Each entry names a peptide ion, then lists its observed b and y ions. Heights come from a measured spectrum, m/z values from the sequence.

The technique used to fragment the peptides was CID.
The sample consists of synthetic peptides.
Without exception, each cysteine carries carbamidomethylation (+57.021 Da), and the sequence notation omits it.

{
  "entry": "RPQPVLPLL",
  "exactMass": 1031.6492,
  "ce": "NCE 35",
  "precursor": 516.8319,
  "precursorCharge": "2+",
  "ms2": [[240.140, 1, "b4++"], [245.186, 2, "y2"], [254.161, 3, "b2"], [289.674, 1, "b5++"], [342.239, 63, "y3"], [346.216, 5, "b6++"], [382.220, 3, "b3"], [394.742, 58, "b7++"], [451.285, 36, "b8++"], [455.323, 6, "y4"], [479.272, 1, "b4"], [554.391, 1, "y5"], [578.341, 7, "b5"], [651.444, 3, "y6"], [691.425, 100, "b6"], [779.503, 2, "y7"], [788.478, 1, "b7"], [876.555, 1, "y8"], [901.562, 17, "b8"]]
}

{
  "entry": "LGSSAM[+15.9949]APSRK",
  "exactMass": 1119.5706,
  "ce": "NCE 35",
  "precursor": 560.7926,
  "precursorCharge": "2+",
  "ms2": [[171.113, 1, "b2"], [258.145, 6, "b3"], [345.177, 8, "b4"], [353.189, 2, "y6++"], [388.708, 6, "y7++"], [390.246, 10, "y3"], [416.214, 17, "b5"], [432.224, 25, "y8++"], [475.740, 65, "y9++"], [487.299, 100, "y4"], [504.251, 55, "y10++"], [558.336, 2, "y5"], [634.286, 17, "b7"], [705.371, 32, "y6"], [731.339, 2, "b8"], [776.408, 27, "y7"], [863.440, 10, "y8"], [950.472, 6, "y9"], [974.472, 16, "b10"], [1007.494, 1, "y10"]]
}

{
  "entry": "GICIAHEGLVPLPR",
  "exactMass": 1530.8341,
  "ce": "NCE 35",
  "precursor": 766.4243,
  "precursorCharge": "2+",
  "ms2": [[272.172, 12, "y2"], [331.143, 16, "b3"], [376.245, 1, "y7++"], [385.256, 3, "y3"], [391.187, 1, "b7++"], [444.228, 4, "b4"], [476.239, 1, "b9++"], [482.309, 100, "y4"], [509.296, 11, "y9++"], [515.265, 5, "b5"], [544.814, 3, "y10++"], [574.300, 1, "b11++"], [581.377, 34, "y5"], [601.356, 8, "y11++"], [652.324, 18, "b6"], [679.368, 2, "b13++"], [694.461, 8, "y6"], [737.914, 4, "y13++"], [751.482, 44, "y7"], [781.366, 19, "b7"], [838.388, 5, "b8"], [880.525, 31, "y8"], [951.472, 18, "b9"], [1017.584, 37, "y9"], [1050.540, 38, "b10"], [1088.621, 23, "y10"], [1147.593, 1, "b11"], [1201.705, 5, "y11"], [1260.677, 3, "b12"], [1357.730, 1, "b13"], [1361.736, 1, "y12"]]
}

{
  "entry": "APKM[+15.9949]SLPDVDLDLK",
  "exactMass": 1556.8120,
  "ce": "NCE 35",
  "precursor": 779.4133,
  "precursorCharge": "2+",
  "ms2": [[260.197, 12, "y2"], [297.192, 4, "b3"], [371.202, 1, "b7++"], [375.224, 3, "y3"], [409.219, 1, "y7++"], [428.715, 1, "b8++"], [444.228, 2, "b4"], [457.745, 1, "y8++"], [478.250, 1, "b9++"], [488.308, 16, "y4"], [514.287, 1, "y9++"], [531.260, 2, "b5"], [535.763, 1, "b10++"], [592.305, 1, "b11++"], [603.335, 7, "y5"], [631.321, 1, "y11++"], [644.344, 33, "b6"], [649.818, 8, "b12++"], [695.368, 100, "y12++"], [702.403, 17, "y6"], [706.361, 4, "b13++"], [741.396, 1, "b7"], [743.895, 23, "y13++"], [817.430, 2, "y7"], [856.423, 10, "b8"], [914.483, 62, "y8"], [955.492, 5, "b9"], [1027.567, 10, "y9"], [1070.519, 11, "b10"], [1114.599, 18, "y10"], [1183.603, 4, "b11"], [1261.634, 19, "y11"], [1298.630, 28, "b12"], [1389.729, 4, "y12"], [1411.714, 5, "b13"], [1486.782, 1, "y13"]]
}

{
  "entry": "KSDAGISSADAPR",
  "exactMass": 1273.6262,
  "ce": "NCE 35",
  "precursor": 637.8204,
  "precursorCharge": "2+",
  "ms2": [[216.134, 4, "b2"], [272.172, 8, "y2"], [330.172, 1, "b7++"], [331.161, 14, "b3"], [343.209, 92, "y3"], [352.172, 1, "y7++"], [402.198, 5, "b4"], [409.206, 1, "b9++"], [437.225, 1, "y9++"], [458.236, 7, "y4"], [459.220, 5, "b5"], [466.720, 1, "b10++"], [472.743, 1, "y10++"], [502.238, 3, "b11++"], [529.273, 9, "y5"], [530.257, 2, "y11++"], [550.765, 1, "b12++"], [572.304, 29, "b6"], [616.305, 25, "y6"], [659.336, 5, "b7"], [703.337, 100, "y7"], [746.368, 4, "b8"], [816.421, 21, "y8"], [817.405, 11, "b9"], [873.442, 56, "y9"], [932.432, 96, "b10"], [944.480, 40, "y10"], [1003.469, 8, "b11"], [1059.506, 28, "y11"], [1100.522, 1, "b12"], [1146.539, 55, "y12"]]
}

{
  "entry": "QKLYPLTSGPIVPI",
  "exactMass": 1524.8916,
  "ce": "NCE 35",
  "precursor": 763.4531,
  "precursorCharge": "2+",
  "ms2": [[229.155, 25, "y2"], [257.161, 1, "b2"], [328.223, 4, "y3"], [370.245, 2, "b3"], [441.307, 1, "y4"], [466.266, 1, "b8++"], [533.308, 18, "b4"], [538.360, 3, "y5"], [543.303, 1, "b10++"], [595.381, 4, "y6"], [599.845, 4, "b11++"], [630.361, 2, "b5"], [649.379, 51, "b12++"], [682.413, 3, "y7"], [697.906, 6, "b13++"], [699.424, 21, "y13++"], [743.445, 4, "b6"], [783.461, 2, "y8"], [844.493, 6, "b7"], [896.545, 1, "y9"], [931.525, 4, "b8"], [988.546, 3, "b9"], [993.598, 38, "y10"], [1085.599, 1, "b10"], [1156.661, 3, "y11"], [1198.683, 9, "b11"], [1269.745, 2, "y12"], [1297.751, 100, "b12"], [1397.840, 1, "y13"]]
}

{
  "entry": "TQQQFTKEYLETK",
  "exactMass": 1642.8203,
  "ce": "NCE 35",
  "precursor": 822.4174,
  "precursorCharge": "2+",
  "ms2": [[230.114, 2, "b2"], [248.160, 28, "y2"], [358.172, 8, "b3"], [377.203, 19, "y3"], [391.700, 1, "y6++"], [486.231, 13, "b4"], [490.287, 22, "y4"], [496.246, 1, "b8++"], [506.271, 2, "y8++"], [577.777, 4, "b9++"], [633.299, 21, "b5"], [634.320, 11, "b10++"], [643.835, 8, "y10++"], [653.350, 54, "y5"], [707.864, 79, "y11++"], [734.347, 11, "b6"], [749.365, 13, "b12++"], [771.894, 12, "y12++"], [782.393, 64, "y6"], [862.442, 6, "b7"], [910.488, 46, "y7"], [991.484, 41, "b8"], [1011.536, 81, "y8"], [1154.548, 27, "b9"], [1158.604, 95, "y9"], [1267.632, 39, "b10"], [1286.663, 52, "y10"], [1396.674, 100, "b11"], [1414.721, 56, "y11"], [1497.722, 18, "b12"]]
}

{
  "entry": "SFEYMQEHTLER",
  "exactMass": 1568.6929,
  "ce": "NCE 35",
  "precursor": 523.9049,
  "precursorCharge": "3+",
  "ms2": [[209.126, 1, "y3++"], [235.108, 12, "b2"], [304.162, 1, "y2"], [328.180, 1, "y5++"], [364.150, 4, "b3"], [392.701, 1, "y6++"], [417.246, 1, "y3"], [456.730, 2, "y7++"], [603.782, 30, "y9++"], [633.777, 1, "b10++"], [655.352, 1, "y5"], [658.254, 1, "b5"], [668.304, 100, "y10++"], [698.298, 1, "b11++"], [741.838, 1, "y11++"], [784.395, 1, "y6"], [786.313, 1, "b6"], [912.453, 1, "y7"], [915.355, 1, "b7"]]
}

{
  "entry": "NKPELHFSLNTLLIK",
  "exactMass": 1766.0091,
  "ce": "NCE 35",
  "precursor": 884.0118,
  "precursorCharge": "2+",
  "ms2": [[260.197, 1, "y2"], [340.198, 2, "b3"], [373.281, 3, "y3"], [433.730, 1, "b7++"], [451.289, 1, "y8++"], [469.241, 1, "b4"], [477.246, 2, "b8++"], [486.365, 2, "y4"], [582.325, 6, "b5"], [587.413, 2, "y5"], [590.809, 1, "b10++"], [593.353, 2, "y10++"], [641.333, 2, "b11++"], [649.895, 6, "y11++"], [697.875, 11, "b12++"], [701.456, 4, "y6"], [714.417, 2, "y12++"], [719.383, 10, "b6"], [754.417, 33, "b13++"], [762.943, 100, "y13++"], [810.959, 30, "b14++"], [814.540, 5, "y7"], [826.990, 7, "y14++"], [866.452, 27, "b7"], [901.572, 12, "y8"], [953.484, 2, "b8"], [1048.640, 16, "y9"], [1066.568, 2, "b9"], [1180.611, 2, "b10"], [1185.699, 22, "y10"], [1281.659, 2, "b11"], [1298.783, 6, "y11"], [1394.743, 4, "b12"], [1427.826, 2, "y12"], [1507.827, 7, "b13"], [1524.878, 24, "y13"], [1620.911, 2, "b14"]]
}

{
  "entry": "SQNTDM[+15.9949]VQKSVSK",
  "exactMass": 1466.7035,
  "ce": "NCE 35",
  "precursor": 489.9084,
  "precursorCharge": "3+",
  "ms2": [[147.113, 1, "y1"], [216.098, 11, "b2"], [234.145, 1, "y2"], [274.674, 1, "y5++"], [330.141, 1, "b3"], [333.213, 1, "y3"], [338.703, 1, "y6++"], [388.237, 1, "y7++"], [420.245, 1, "y4"], [431.188, 1, "b4"], [461.755, 4, "y8++"], [519.268, 4, "y9++"], [524.740, 1, "b9++"], [546.215, 1, "b5"], [548.340, 1, "y5"], [568.256, 1, "b10++"], [569.792, 7, "y10++"], [617.790, 13, "b11++"], [626.814, 100, "y11++"], [661.306, 1, "b12++"], [676.399, 1, "y6"], [690.843, 1, "y12++"], [693.251, 1, "b6"], [775.467, 1, "y7"], [792.319, 1, "b7"], [920.378, 1, "b8"], [922.503, 1, "y8"], [1037.530, 1, "y9"], [1048.473, 1, "b9"], [1135.505, 1, "b10"]]
}

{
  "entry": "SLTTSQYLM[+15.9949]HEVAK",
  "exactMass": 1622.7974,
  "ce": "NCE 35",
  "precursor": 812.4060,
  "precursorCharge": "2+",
  "ms2": [[302.171, 6, "b3"], [317.218, 14, "y3"], [403.219, 1, "b4"], [422.223, 2, "y7++"], [446.261, 20, "y4"], [490.251, 2, "b5"], [503.755, 4, "y8++"], [583.320, 46, "y5"], [589.779, 4, "b10++"], [611.300, 14, "y10++"], [618.309, 12, "b6"], [654.300, 14, "b11++"], [661.824, 42, "y11++"], [703.835, 10, "b12++"], [712.348, 100, "y12++"], [730.355, 51, "y6"], [739.353, 5, "b13++"], [781.373, 31, "b7"], [843.439, 46, "y7"], [894.457, 5, "b8"], [1006.503, 79, "y8"], [1041.492, 8, "b9"], [1134.561, 32, "y9"], [1178.551, 18, "b10"], [1221.593, 31, "y10"], [1307.594, 29, "b11"], [1322.641, 11, "y11"], [1406.662, 41, "b12"], [1423.689, 10, "y12"], [1477.699, 29, "b13"]]
}

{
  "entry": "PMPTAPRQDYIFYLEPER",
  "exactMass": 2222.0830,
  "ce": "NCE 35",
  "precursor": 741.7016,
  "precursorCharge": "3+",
  "ms2": [[229.101, 3, "b2"], [304.162, 1, "y2"], [322.174, 1, "y5++"], [326.153, 1, "b3"], [376.200, 1, "b7++"], [401.214, 4, "y3"], [403.706, 1, "y6++"], [427.201, 1, "b4"], [440.229, 1, "b8++"], [477.240, 1, "y7++"], [497.742, 1, "b9++"], [498.238, 1, "b5"], [530.257, 5, "y4"], [579.274, 1, "b10++"], [595.291, 2, "b6"], [615.314, 1, "y9++"], [635.816, 5, "b11++"], [643.341, 5, "y5"], [672.827, 1, "y10++"], [709.350, 6, "b12++"], [736.856, 1, "y11++"], [751.392, 1, "b7"], [790.882, 3, "b13++"], [806.404, 4, "y6"], [847.424, 2, "b14++"], [863.433, 5, "y13++"], [879.451, 1, "b8"], [898.952, 1, "y14++"], [911.945, 3, "b15++"], [949.476, 2, "y15++"], [953.473, 4, "y7"], [960.472, 1, "b16++"], [994.477, 1, "b9"], [998.002, 100, "y16++"], [1024.993, 1, "b17++"], [1063.522, 2, "y17++"], [1066.557, 1, "y8"], [1157.541, 1, "b10"], [1229.620, 1, "y9"], [1270.625, 1, "b11"], [1344.647, 1, "y10"], [1417.693, 1, "b12"], [1472.706, 1, "y11"], [1580.757, 1, "b13"], [1822.883, 1, "b15"]]
}

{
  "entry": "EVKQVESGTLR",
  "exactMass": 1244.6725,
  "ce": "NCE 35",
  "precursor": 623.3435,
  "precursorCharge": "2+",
  "ms2": [[175.119, 1, "y1"], [229.118, 1, "b2"], [288.203, 3, "y2"], [357.195, 6, "b6++"], [357.213, 6, "b3"], [381.211, 1, "y7++"], [389.251, 2, "y3"], [429.222, 1, "b8++"], [445.241, 2, "y8++"], [446.272, 12, "y4"], [485.272, 15, "b4"], [509.288, 100, "y9++"], [533.304, 44, "y5"], [536.288, 1, "b10++"], [558.822, 75, "y10++"], [584.340, 9, "b5"], [662.347, 59, "y6"], [713.383, 7, "b6"], [761.415, 82, "y7"], [800.415, 1, "b7"], [857.436, 3, "b8"], [889.474, 73, "y8"], [958.484, 1, "b9"], [1017.569, 8, "y9"], [1071.568, 3, "b10"]]
}